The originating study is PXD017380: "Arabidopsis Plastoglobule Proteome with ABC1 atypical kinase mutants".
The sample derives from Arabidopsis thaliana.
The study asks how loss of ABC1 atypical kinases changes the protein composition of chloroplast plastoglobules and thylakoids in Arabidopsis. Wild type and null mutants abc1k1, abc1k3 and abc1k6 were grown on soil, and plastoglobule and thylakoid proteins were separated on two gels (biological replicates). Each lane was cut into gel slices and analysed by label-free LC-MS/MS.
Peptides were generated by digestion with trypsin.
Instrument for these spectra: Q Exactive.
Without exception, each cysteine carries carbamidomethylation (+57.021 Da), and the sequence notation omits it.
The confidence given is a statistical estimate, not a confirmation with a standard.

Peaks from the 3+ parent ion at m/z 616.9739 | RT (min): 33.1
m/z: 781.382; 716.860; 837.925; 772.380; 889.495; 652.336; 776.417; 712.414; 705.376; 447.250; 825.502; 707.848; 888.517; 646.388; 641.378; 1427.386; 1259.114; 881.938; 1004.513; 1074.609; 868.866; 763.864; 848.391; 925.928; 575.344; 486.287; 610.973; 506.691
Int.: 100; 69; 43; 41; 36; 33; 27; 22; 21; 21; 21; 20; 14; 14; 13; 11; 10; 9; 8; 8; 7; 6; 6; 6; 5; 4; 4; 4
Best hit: SSLEENDWNKAESLVK 99%
Chemical formula: C79H125N21O30
Share of listed intensity explained: 60%
Backbone bonds with an ion: 8 of 15
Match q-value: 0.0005
Neutral mass: 1847.900 Da
Residues whose order the peaks leave open: N6-D7, N9-K10, E12-K16
Assigned peaks: [(575.344, "y5"), (646.388, "y6"), (888.517, "y8"), (1074.609, "y9"), (652.336, "y11^2"), (716.860, "y12^2"), (781.382, "y13^2"), (837.925, "y14^2"), (707.848, "y12-H2O^2"), (772.380, "y13-H2O^2"), (610.973, "parent-H2O^3")]